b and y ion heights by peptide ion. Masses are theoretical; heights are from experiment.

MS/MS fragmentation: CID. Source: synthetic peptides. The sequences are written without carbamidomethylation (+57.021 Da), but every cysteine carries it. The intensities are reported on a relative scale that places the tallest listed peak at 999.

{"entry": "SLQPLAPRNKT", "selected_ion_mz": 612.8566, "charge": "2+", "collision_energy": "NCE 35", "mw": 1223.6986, "msms": [[201.123,66,"b2"],[248.160,7,"y2"],[308.182,3,"y5++"],[329.182,73,"b3"],[343.701,10,"y6++"],[362.203,6,"y3"],[400.243,7,"y7++"],[426.235,17,"b4"],[448.769,235,"y8++"],[489.280,4,"b9++"],[512.799,87,"y9++"],[518.305,11,"y4"],[539.319,47,"b5"],[553.327,121,"b10++"],[569.341,15,"y10++"],[615.357,9,"y5"],[686.394,126,"y6"],[707.409,3,"b7"],[799.478,40,"y7"],[863.510,8,"b8"],[896.531,999,"y8"],[977.553,10,"b9"],[1024.590,22,"y9"],[1105.648,4,"b10"]]}

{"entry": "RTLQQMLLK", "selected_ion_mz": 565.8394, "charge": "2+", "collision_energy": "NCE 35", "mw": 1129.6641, "msms": [[250.153,18,"b4++"],[258.156,26,"b2"],[260.197,218,"y2"],[314.182,78,"b5++"],[371.240,69,"b3"],[373.281,104,"y3"],[379.703,120,"b6++"],[436.245,66,"b7++"],[437.265,4,"y7++"],[487.789,9,"y8++"],[492.787,44,"b8++"],[499.299,102,"b4"],[504.321,150,"y4"],[627.357,351,"b5"],[632.380,54,"y5"],[758.398,441,"b6"],[760.439,26,"y6"],[871.482,999,"b7"],[873.523,36,"y7"],[974.570,47,"y8"],[984.566,749,"b8"]]}

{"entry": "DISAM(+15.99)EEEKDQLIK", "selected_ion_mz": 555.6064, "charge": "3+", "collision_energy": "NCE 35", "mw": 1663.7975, "msms": [[187.144,3,"y3++"],[229.118,999,"b2"],[251.173,5,"y4++"],[260.197,18,"y2"],[308.687,1,"y5++"],[316.150,95,"b3"],[372.734,26,"y6++"],[373.281,21,"y3"],[387.187,20,"b4"],[437.256,109,"y7++"],[501.340,51,"y4"],[501.777,51,"y8++"],[525.226,25,"b9++"],[534.223,52,"b5"],[566.298,51,"y9++"],[582.740,13,"b10++"],[616.366,14,"y5"],[639.816,215,"y10++"],[646.769,21,"b11++"],[663.265,12,"b6"],[675.334,572,"y11++"],[703.311,95,"b12++"],[744.461,7,"y6"],[759.853,203,"b13++"],[775.393,17,"y13++"],[792.308,13,"b7"],[873.504,12,"y7"],[921.351,12,"b8"],[1002.547,1,"y8"],[1049.446,2,"b9"],[1131.589,1,"y9"],[1292.531,2,"b11"],[1405.615,1,"b12"]]}

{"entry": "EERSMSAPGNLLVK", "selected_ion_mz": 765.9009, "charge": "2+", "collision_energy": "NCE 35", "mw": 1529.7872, "msms": [[246.181,71,"y2"],[259.092,5,"b2"],[359.265,76,"y3"],[396.171,19,"b7++"],[406.255,9,"y8++"],[415.194,56,"b3"],[472.349,62,"y4"],[473.208,29,"b9++"],[502.226,29,"b4"],[515.292,17,"y10++"],[530.230,107,"b10++"],[586.772,695,"b11++"],[633.266,84,"b5"],[636.858,220,"y12++"],[643.314,240,"b12++"],[643.414,240,"y6"],[692.848,174,"b13++"],[701.380,999,"y13++"],[720.298,99,"b6"],[740.466,414,"y7"],[791.335,374,"b7"],[811.504,63,"y8"],[888.388,39,"b8"],[898.536,127,"y9"],[945.409,41,"b9"],[1029.576,34,"y10"],[1059.452,115,"b10"],[1116.608,79,"y11"],[1172.536,236,"b11"],[1272.709,30,"y12"],[1285.620,364,"b12"],[1384.689,323,"b13"],[1401.752,5,"y13"]]}

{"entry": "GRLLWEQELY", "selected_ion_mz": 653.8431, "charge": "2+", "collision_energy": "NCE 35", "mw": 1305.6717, "msms": [[214.130,8,"b2"],[295.165,53,"y2"],[327.214,9,"b3"],[378.214,1,"b6++"],[424.208,15,"y3"],[440.298,100,"b4"],[442.243,6,"b7++"],[506.764,173,"b8++"],[552.266,41,"y4"],[563.306,999,"b9++"],[625.332,14,"y9++"],[626.377,117,"b5"],[681.309,39,"y5"],[755.420,70,"b6"],[867.388,54,"y6"],[883.478,63,"b7"],[980.472,5,"y7"],[1012.521,139,"b8"],[1093.556,11,"y8"],[1125.605,137,"b9"]]}

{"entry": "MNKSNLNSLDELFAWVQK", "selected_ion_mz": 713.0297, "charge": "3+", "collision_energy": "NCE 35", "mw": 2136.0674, "msms": [[231.112,2,"b4++"],[246.091,14,"b2"],[275.171,56,"y2"],[288.134,4,"b5++"],[316.182,11,"y5++"],[374.186,216,"b3"],[374.240,216,"y3"],[389.716,27,"y6++"],[401.697,8,"b7++"],[445.213,29,"b8++"],[446.258,38,"y7++"],[461.218,23,"b4"],[501.755,57,"b9++"],[559.269,203,"b10++"],[560.319,823,"y4"],[568.293,21,"y9++"],[575.261,29,"b5"],[623.790,246,"b11++"],[631.356,541,"y5"],[668.351,34,"y11++"],[680.332,440,"b12++"],[688.345,125,"b6"],[725.372,35,"y12++"],[753.867,197,"b13++"],[778.425,999,"y6"],[781.914,256,"y13++"],[789.385,378,"b14++"],[802.388,72,"b7"],[838.936,14,"y14++"],[882.425,223,"b15++"],[882.452,223,"y15++"],[889.420,38,"b8"],[891.509,197,"y7"],[931.959,204,"b16++"],[946.499,45,"y16++"],[1002.504,49,"b9"],[1003.521,84,"y17++"],[1020.551,97,"y8"],[1117.531,52,"b10"],[1135.578,168,"y9"],[1246.573,35,"b11"],[1248.662,25,"y10"],[1335.694,12,"y11"],[1359.657,19,"b12"],[1449.737,3,"y12"],[1506.726,2,"b13"],[1676.864,1,"y14"]]}

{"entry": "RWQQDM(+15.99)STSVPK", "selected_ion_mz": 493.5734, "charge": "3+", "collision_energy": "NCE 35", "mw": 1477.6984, "msms": [[147.113,15,"y1"],[172.097,2,"b2++"],[172.121,2,"y3++"],[236.127,35,"b3++"],[244.166,797,"y2"],[266.160,18,"y5++"],[300.156,108,"b4++"],[309.676,24,"y6++"],[343.188,155,"b2"],[343.234,155,"y3"],[357.670,137,"b5++"],[383.194,137,"y7++"],[430.266,151,"y4"],[431.187,725,"b6++"],[440.708,191,"y8++"],[471.246,564,"b3"],[474.703,132,"b7++"],[504.737,141,"y9++"],[525.227,93,"b8++"],[531.314,172,"y5"],[568.743,93,"b9++"],[568.766,93,"y10++"],[599.305,188,"b4"],[618.277,999,"b10++"],[618.346,999,"y6"],[661.806,2,"y11++"],[666.804,65,"b11++"],[714.332,155,"b5"],[765.381,156,"y7"],[861.367,24,"b6"],[880.408,90,"y8"],[948.399,12,"b7"],[1008.467,12,"y9"],[1049.447,2,"b8"],[1136.479,3,"b9"],[1136.525,3,"y10"],[1235.547,1,"b10"]]}

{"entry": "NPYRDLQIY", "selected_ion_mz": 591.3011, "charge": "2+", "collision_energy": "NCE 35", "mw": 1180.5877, "msms": [[182.081,51,"y1"],[212.103,8,"b2"],[295.165,177,"y2"],[323.651,2,"b5++"],[375.166,12,"b3"],[380.193,6,"b6++"],[404.222,1,"y6++"],[423.224,31,"y3"],[444.222,405,"b7++"],[485.753,13,"y7++"],[500.764,999,"b8++"],[531.267,43,"b4"],[534.280,98,"y8++"],[536.308,9,"y4"],[646.294,13,"b5"],[651.335,7,"y5"],[759.378,97,"b6"],[807.436,29,"y6"],[887.437,533,"b7"],[970.499,23,"y7"],[1000.521,130,"b8"],[1067.552,1,"y8"]]}

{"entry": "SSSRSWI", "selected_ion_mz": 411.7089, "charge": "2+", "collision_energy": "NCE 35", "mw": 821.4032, "msms": [[132.102,198,"y1"],[175.071,140,"b2"],[253.122,53,"b5++"],[262.103,5,"b3"],[281.161,16,"y4++"],[318.181,59,"y2"],[324.677,22,"y5++"],[346.162,342,"b6++"],[368.193,163,"y6++"],[405.213,30,"y3"],[418.204,85,"b4"],[505.237,107,"b5"],[561.314,48,"y4"],[648.346,626,"y5"],[691.316,999,"b6"],[735.378,44,"y6"]]}

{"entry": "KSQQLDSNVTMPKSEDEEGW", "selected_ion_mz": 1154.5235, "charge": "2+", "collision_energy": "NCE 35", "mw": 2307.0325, "msms": [[344.193,5,"b3"],[391.161,3,"y3"],[472.251,7,"b4"],[520.204,9,"y4"],[551.280,4,"b10++"],[585.336,25,"b5"],[604.250,2,"y10++"],[635.231,7,"y5"],[665.327,11,"b12++"],[700.362,180,"b6"],[704.308,5,"y12++"],[729.375,3,"b13++"],[761.330,6,"y13++"],[764.273,9,"y6"],[772.891,6,"b14++"],[787.394,23,"b7"],[804.846,6,"y14++"],[837.412,28,"b15++"],[851.305,42,"y7"],[862.359,2,"y15++"],[894.925,154,"b16++"],[901.437,34,"b8"],[959.447,38,"b17++"],[979.400,45,"y8"],[1000.506,146,"b9"],[1023.968,123,"b18++"],[1046.960,5,"y18++"],[1052.479,71,"b19++"],[1076.453,999,"y9"],[1090.476,40,"y19++"],[1101.553,98,"b10"],[1207.494,143,"y10"],[1232.594,559,"b11"],[1308.541,182,"y11"],[1329.647,13,"b12"],[1407.610,43,"y12"],[1457.742,64,"b13"],[1521.653,24,"y13"],[1544.774,8,"b14"],[1608.685,185,"y14"],[1673.816,18,"b15"],[1723.712,42,"y15"],[1788.843,33,"b16"],[1836.796,20,"y16"],[1917.886,1,"b17"],[1964.854,7,"y17"]]}

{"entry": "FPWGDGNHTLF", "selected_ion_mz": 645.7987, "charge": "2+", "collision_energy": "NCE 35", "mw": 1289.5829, "msms": [[245.128,52,"b2"],[279.170,46,"y2"],[316.164,7,"y5++"],[380.218,25,"y3"],[402.188,3,"y7++"],[431.208,61,"b3"],[456.193,67,"b8++"],[488.229,36,"b4"],[506.717,330,"b9++"],[517.277,50,"y4"],[523.738,146,"y9++"],[563.259,999,"b10++"],[572.265,416,"y10++"],[603.256,125,"b5"],[631.320,88,"y5"],[660.278,72,"b6"],[688.341,48,"y6"],[803.368,42,"y7"],[860.390,96,"y8"],[911.379,111,"b8"],[1012.427,99,"b9"],[1046.469,105,"y9"],[1125.511,78,"b10"],[1143.522,17,"y10"]]}

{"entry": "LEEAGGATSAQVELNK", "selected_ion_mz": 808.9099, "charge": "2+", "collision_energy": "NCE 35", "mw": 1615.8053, "msms": [[243.134,65,"b2"],[261.156,66,"y2"],[372.177,85,"b3"],[374.240,178,"y3"],[443.214,109,"b4"],[495.267,13,"y9++"],[500.235,69,"b5"],[503.282,408,"y4"],[557.257,62,"b6"],[559.296,18,"y11++"],[587.807,24,"y12++"],[602.351,265,"y5"],[623.325,39,"y13++"],[628.294,268,"b7"],[687.847,308,"y14++"],[729.341,180,"b8"],[730.409,339,"y6"],[752.368,58,"y15++"],[801.446,307,"y7"],[816.373,23,"b9"],[887.411,78,"b10"],[888.479,617,"y8"],[989.526,999,"y9"],[1015.469,140,"b11"],[1060.563,274,"y10"],[1114.537,278,"b12"],[1117.585,373,"y11"],[1174.606,633,"y12"],[1243.580,190,"b13"],[1245.643,344,"y13"],[1356.664,148,"b14"],[1374.686,83,"y14"],[1470.707,89,"b15"],[1503.729,1,"y15"]]}

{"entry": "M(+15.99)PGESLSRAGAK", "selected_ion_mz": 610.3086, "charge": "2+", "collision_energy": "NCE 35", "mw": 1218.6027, "msms": [[218.150,43,"y2"],[245.095,133,"b2"],[275.171,67,"y3"],[295.174,6,"y6++"],[302.117,57,"b3"],[346.208,123,"y4"],[351.716,12,"y7++"],[395.233,110,"y8++"],[431.159,258,"b4"],[459.754,32,"y9++"],[473.227,43,"b9++"],[488.265,999,"y10++"],[501.737,106,"b10++"],[502.310,160,"y5"],[518.192,86,"b5"],[536.791,587,"y11++"],[537.256,587,"b11++"],[589.342,407,"y6"],[631.276,43,"b6"],[702.426,220,"y7"],[718.308,21,"b7"],[789.458,733,"y8"],[874.409,178,"b8"],[918.500,223,"y9"],[945.446,81,"b9"],[975.522,323,"y10"],[1002.467,71,"b10"],[1072.575,115,"y11"],[1073.504,290,"b11"]]}

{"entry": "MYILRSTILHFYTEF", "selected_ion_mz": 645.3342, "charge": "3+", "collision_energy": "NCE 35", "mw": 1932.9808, "msms": [[295.111,16,"b2"],[295.129,16,"y2"],[339.194,2,"b5++"],[382.710,1,"b6++"],[396.177,9,"y3"],[408.195,4,"b3"],[422.187,4,"y6++"],[433.234,7,"b7++"],[489.776,7,"b8++"],[521.279,10,"b4"],[535.271,6,"y8++"],[546.318,13,"b9++"],[559.240,18,"y4"],[614.847,30,"b10++"],[677.380,4,"b5"],[688.381,13,"b11++"],[706.308,4,"y5"],[707.362,7,"y11++"],[763.904,11,"y12++"],[764.412,15,"b6"],[769.913,98,"b12++"],[820.437,196,"b13++"],[820.446,196,"y13++"],[843.367,6,"y6"],[865.460,7,"b7"],[884.958,999,"b14++"],[901.977,36,"y14++"],[956.451,6,"y7"],[978.544,4,"b8"],[1069.535,3,"y8"],[1091.628,3,"b9"],[1170.583,1,"y9"],[1228.687,1,"b10"],[1257.615,1,"y10"],[1413.716,1,"y11"]]}